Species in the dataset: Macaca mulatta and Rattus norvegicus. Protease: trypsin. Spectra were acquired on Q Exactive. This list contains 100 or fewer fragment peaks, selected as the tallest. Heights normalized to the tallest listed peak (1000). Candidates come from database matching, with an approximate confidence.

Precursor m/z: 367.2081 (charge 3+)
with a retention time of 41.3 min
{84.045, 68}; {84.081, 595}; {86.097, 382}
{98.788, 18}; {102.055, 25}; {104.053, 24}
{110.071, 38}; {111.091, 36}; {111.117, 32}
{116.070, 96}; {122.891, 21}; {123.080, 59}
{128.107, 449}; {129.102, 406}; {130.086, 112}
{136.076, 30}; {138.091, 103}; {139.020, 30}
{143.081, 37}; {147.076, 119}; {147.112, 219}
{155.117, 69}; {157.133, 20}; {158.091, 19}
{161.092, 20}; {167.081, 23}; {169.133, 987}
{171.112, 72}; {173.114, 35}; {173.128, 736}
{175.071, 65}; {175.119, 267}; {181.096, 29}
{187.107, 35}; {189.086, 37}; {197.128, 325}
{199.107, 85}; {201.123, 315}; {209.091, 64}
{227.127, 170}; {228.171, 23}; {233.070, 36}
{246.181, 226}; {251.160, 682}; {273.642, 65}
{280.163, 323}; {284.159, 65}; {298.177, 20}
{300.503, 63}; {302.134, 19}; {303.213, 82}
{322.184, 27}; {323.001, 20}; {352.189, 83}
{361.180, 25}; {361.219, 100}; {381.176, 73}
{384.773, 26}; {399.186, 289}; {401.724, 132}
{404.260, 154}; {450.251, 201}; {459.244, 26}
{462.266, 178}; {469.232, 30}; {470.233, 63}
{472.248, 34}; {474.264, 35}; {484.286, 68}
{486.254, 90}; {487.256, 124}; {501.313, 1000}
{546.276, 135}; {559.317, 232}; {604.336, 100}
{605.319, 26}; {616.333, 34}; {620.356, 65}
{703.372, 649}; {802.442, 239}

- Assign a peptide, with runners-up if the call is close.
  VTPVSDPTKR
ID confidence: almost certain, 99%

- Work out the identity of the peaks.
  y1 175.119 | y2 303.213 | y3 404.260 | y4 501.313 | y4^2+ 251.160 | y5 616.333 | y6 703.372 | y6^2+ 352.189 | y7 802.442 | y7^2+ 401.724 | y8^2+ 450.251 | y8^3+ 300.503 | b2 201.123 | b3 298.177 | y1-NH3 158.091 | y4-NH3 484.286 | b3-H2O 280.163 | a2 173.128 | internal-PV-CO 169.133 | internal-TP-CO 171.112 | internal-TP-H2O 181.096 | internal-VS 187.107 | internal-PV 197.128 | internal-TP 199.107 | internal-PVS 284.159 | internal-VSD 302.134 | internal-PVSD 399.186 | immonium K-NH3 84.081